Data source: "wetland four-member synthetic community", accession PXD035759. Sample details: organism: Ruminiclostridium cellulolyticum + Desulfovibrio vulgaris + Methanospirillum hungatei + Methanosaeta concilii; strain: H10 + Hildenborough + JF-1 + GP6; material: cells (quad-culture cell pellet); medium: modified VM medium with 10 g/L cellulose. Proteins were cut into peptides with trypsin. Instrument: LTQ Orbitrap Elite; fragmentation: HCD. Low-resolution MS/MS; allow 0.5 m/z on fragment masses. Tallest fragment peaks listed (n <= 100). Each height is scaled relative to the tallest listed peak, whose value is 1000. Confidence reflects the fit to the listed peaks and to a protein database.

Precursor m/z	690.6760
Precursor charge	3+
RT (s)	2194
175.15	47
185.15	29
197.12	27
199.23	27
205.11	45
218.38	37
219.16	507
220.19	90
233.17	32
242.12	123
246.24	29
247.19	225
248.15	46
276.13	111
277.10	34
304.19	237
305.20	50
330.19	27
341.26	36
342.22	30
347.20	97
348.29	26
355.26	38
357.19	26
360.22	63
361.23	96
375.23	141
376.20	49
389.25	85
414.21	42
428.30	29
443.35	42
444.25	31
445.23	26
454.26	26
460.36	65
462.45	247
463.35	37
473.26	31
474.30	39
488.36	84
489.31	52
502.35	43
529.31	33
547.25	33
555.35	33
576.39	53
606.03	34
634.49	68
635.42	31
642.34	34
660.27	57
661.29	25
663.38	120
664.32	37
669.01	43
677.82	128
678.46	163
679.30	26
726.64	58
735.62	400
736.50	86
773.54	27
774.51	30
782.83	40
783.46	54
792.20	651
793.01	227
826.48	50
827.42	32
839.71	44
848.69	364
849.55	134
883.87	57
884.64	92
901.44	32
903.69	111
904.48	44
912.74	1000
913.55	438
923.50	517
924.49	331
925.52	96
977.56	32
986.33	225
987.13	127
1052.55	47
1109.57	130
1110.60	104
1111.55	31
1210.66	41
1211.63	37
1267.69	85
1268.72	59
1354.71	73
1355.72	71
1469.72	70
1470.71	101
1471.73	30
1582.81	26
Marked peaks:
175.15,y1
219.16,a2
247.19,b2
276.13,a3
304.19,b3
347.20,a4
357.19,b4-H2O
360.22,y3
375.23,b4
376.20,b4 isotope
460.36,a5
462.45,y8²⁺
488.36,b5
555.35,y10²⁺
576.39,y5
606.03,y11²⁺
634.49,y12²⁺
663.38,y6
664.32,y6 isotope
677.82,y13²⁺
735.62,y14²⁺
792.20,y15²⁺
826.48,y7
827.42,y7 isotope
848.69,y16²⁺
884.64,b18²⁺
903.69,y18-H2O²⁺
912.74,y18²⁺
923.50,y8
924.49,y8 isotope
986.33,y19²⁺
1052.55,y9
1109.57,y10
1110.60,y10 isotope
1210.66,y11
1211.63,y11 isotope
1267.69,y12
1268.72,y12 isotope
1354.71,y13
1355.72,y13 isotope
1469.72,y14
1582.81,y15
Leading candidate: VFGAILDSGTGEPYSSEGKR, probability 99%
Elemental formula: C90H140N24O32
Calculated monoisotopic mass: 2069.0065 Da
Backbone bonds with an ion: 18 of 19
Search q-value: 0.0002
Organism: Ruminiclostridium cellulolyticum
Measured neutral mass: 2069.006 Da
Order not fixed by the main ion series: S16-E17